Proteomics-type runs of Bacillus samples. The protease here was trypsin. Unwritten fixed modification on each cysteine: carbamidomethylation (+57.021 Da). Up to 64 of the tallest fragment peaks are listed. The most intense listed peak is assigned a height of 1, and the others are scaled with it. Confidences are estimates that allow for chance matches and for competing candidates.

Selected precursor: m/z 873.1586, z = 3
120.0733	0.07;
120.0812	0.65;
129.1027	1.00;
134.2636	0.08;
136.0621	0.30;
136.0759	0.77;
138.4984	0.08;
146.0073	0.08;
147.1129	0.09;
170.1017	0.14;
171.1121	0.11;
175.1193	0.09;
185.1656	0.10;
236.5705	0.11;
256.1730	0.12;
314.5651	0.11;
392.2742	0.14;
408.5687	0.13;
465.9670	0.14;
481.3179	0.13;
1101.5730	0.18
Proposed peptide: no confident match